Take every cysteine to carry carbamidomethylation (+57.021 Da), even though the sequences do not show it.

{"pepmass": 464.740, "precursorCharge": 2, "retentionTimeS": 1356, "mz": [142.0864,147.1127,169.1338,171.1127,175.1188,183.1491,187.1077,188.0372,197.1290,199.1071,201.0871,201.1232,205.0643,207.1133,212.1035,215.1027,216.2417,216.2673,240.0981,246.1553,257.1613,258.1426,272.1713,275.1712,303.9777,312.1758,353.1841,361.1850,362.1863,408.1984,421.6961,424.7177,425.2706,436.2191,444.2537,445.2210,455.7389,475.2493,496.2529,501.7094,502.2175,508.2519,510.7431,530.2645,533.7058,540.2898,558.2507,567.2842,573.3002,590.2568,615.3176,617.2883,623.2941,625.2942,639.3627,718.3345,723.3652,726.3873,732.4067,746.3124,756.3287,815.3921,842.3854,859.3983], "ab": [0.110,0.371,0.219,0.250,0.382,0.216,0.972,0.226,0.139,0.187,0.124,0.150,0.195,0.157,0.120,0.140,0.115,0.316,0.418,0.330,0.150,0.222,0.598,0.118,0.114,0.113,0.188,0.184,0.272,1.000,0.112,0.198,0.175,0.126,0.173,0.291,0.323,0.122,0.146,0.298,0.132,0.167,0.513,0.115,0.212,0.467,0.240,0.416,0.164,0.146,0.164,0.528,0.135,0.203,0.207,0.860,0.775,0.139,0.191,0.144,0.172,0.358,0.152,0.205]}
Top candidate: LPTSEEPR
Certainty: almost certain, 99%
Share of listed intensity explained: 25% | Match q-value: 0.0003 | Measured neutral mass: 927.465 Da
Marked peaks: y1+ = 175.12, a2+ = 183.15, y2+ = 272.17, y7++ = 408.20, precursor-H2O++ = 455.74, y5+ = 617.29, y6+ = 718.33, y7+ = 815.39

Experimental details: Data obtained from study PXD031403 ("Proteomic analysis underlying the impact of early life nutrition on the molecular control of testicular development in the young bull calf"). The sample was prepared from Bos taurus. Experimental condition: material: testes parenchyma. Cleaved with trypsin. The peptide ions were fragmented by HCD; the mass spectrometer was Q Exactive.